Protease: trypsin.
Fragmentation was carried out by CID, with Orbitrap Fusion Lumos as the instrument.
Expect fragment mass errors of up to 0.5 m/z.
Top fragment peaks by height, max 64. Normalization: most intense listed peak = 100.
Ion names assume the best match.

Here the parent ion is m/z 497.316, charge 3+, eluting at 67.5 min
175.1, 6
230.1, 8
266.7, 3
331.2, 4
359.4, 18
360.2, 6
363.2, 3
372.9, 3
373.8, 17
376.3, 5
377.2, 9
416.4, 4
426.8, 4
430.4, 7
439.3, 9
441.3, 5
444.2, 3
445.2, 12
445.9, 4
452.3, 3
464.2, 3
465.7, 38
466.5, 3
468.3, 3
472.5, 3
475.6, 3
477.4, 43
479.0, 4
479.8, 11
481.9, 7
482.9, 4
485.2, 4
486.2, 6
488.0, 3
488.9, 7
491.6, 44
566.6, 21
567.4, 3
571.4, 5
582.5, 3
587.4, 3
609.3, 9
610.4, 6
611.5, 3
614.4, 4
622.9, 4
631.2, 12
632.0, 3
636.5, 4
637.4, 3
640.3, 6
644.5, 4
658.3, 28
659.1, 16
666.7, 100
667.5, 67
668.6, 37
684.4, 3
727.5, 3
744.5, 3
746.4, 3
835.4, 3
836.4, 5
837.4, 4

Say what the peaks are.
175.1 -> y1 | 631.2 -> y3 | 744.5 -> y4 | 372.9 -> y4++ | 566.6 -> y7++ | 359.4 -> b1 | 609.3 -> b3 | 746.4 -> b4 | 373.8 -> b4++ | 479.8 -> b6++ | 658.3 -> b7++ | 439.3 -> b7+++ | 331.2 -> a1 | 468.3 -> a2 | 491.6 -> precursor-H2O+++ | 360.2 -> b1 13C | 632.0 -> y3 13C

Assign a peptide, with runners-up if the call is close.
[+229.1629]-EHLHIVK[+229.1629]R
Confidence: very strong, 98%

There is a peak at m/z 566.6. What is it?
m/z 566.6 is y7++: the last 7 residues (HLHIVKR), charge 2+.

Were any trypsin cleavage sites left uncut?
1, namely after K7.

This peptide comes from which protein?
Protein ERGIC-53 (Lman1, Q62902), residues 448 to 455.

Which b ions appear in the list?
b1, b3, b4, b6 and b7.